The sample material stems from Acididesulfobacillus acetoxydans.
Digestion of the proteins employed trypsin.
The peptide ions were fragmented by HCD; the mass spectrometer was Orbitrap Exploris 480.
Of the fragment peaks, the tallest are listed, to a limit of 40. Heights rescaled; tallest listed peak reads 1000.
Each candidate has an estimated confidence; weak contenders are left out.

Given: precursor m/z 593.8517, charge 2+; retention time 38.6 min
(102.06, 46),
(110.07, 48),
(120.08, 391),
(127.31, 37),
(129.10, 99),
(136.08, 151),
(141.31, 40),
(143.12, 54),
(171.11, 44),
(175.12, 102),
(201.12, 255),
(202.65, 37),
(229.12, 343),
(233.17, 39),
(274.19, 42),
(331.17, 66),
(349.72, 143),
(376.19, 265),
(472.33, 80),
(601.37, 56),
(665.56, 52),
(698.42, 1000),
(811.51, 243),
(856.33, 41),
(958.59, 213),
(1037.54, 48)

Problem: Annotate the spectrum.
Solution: imm(E) at 102.06, imm(F) at 120.08, y1 at 175.12, a2 at 201.12, b2 at 229.12, y6 2+ at 349.72, b3 at 376.19, y4 at 472.33, y5 at 601.37, y6 at 698.42, y7 at 811.51, y8 at 958.59

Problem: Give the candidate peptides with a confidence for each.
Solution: DLFLPEAIIR
Reliability: very high
Close rivals: nothing close

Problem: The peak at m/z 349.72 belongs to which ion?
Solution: m/z 349.72 is y6 2+: the last 6 residues (PEAIIR), charge 2+.